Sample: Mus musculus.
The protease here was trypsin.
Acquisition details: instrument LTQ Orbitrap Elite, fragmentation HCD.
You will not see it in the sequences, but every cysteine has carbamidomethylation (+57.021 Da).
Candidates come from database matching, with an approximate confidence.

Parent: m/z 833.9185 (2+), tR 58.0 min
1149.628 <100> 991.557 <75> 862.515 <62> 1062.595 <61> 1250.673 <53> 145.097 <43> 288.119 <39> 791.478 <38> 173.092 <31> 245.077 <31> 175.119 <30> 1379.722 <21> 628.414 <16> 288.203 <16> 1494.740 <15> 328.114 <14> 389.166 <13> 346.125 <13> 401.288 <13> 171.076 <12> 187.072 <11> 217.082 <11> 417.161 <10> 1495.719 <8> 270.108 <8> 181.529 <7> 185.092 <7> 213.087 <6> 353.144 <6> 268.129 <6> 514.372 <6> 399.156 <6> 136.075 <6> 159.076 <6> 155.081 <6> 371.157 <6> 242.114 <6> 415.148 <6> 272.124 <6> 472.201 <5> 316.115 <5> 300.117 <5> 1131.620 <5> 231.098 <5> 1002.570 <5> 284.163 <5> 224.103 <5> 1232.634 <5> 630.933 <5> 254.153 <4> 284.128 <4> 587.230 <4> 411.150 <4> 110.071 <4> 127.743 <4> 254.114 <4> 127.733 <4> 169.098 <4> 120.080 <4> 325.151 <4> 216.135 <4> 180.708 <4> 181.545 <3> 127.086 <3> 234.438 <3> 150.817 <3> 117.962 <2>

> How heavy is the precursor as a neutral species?
Computed: 1665.822 Da. Method: (m/z − 1.00728) × 2.

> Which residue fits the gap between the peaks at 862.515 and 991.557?
Gap of 129.042 observed, consistent with residue mass 129.043 for glutamate (E).

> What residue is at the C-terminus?
Arginine, R.

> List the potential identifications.
TAN(deam)ETSAEAYNLLLR
ID confidence: 0.99

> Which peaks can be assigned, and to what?
136.075 is immonium Y, 145.097 is a2, 155.081 is b2-H2O, 159.076 is internal SA, 173.092 is b2, 175.119 is y1, 187.072 is internal AN(deam), 213.087 is internal ET-H2O, 217.082 is internal N(deam)E-CO, 231.098 is internal ET, 245.077 is internal N(deam)E, 254.114 is internal AEA-H2O, 270.108 is b3-H2O, 272.124 is internal AEA, 288.119 is b3, 288.203 is y2, 316.115 is internal AN(deam)E, 328.114 is internal N(deam)ET-H2O, 346.125 is internal N(deam)ET, 389.166 is a4, 401.288 is y3, 417.161 is b4, 514.372 is y4, 587.230 is b6-H2O, 628.414 is y5, 791.478 is y6, 862.515 is y7, 991.557 is y8, 1062.595 is y9, 1131.620 is y10-H2O, 1149.628 is y10, 1250.673 is y11, 1379.722 is y12, 1494.740 is y13

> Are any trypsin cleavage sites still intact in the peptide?
No.